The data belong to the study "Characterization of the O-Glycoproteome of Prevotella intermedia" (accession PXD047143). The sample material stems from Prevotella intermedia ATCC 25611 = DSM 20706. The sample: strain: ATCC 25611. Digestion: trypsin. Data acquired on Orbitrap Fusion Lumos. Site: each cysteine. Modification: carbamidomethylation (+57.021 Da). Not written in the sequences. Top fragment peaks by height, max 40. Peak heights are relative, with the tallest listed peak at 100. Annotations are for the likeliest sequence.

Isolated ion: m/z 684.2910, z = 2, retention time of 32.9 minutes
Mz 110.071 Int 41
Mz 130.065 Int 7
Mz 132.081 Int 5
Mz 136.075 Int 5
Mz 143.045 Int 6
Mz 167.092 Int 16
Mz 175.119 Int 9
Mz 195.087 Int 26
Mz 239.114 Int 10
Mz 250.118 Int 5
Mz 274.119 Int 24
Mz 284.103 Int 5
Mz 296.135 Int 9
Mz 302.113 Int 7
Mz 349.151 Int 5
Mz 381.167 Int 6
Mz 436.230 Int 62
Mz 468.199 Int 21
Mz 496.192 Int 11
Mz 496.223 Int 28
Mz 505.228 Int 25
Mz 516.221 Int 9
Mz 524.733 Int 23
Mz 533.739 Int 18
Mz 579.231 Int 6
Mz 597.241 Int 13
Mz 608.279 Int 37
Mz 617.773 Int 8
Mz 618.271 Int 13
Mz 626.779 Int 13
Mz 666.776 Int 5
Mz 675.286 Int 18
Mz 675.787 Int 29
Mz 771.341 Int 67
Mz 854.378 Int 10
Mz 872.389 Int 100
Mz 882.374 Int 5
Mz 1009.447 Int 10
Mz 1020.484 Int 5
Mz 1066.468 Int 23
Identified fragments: {"y1+": 175.119, "y4+": 436.230, "y6+": 608.279, "y7+": 771.341, "y8+": 872.389, "y9+": 1009.447, "y9++": 505.228, "y10+": 1066.468, "y10++": 533.739, "y11++": 626.779, "b2+": 302.113, "b4+": 496.192, "b5+": 597.241, "y8-H2O+": 854.378, "y9-H2O++": 496.223, "y10-H2O++": 524.733, "y11-H2O++": 617.773, "y11-NH3++": 618.271, "b2-H2O+": 284.103, "b5-H2O+": 579.231, "a2+": 274.119, "a4+": 468.199, "precursor-H2O++": 675.286, "internal GH-CO": 167.092, "internal GH": 195.087, "internal HT": 239.114, "internal GHT": 296.135, "internal WGH": 381.167, "imm H": 110.071, "imm Y": 136.075, "precursor-H2O++ 13C": 675.787}
Likeliest peptide: DWGHTYGDGFGR, 0.99
Modifications: none
Formula: C61H78N18O19
Intensity explained: 93%
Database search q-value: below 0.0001
Order not shown by the fragments: G7-D8, G9-G11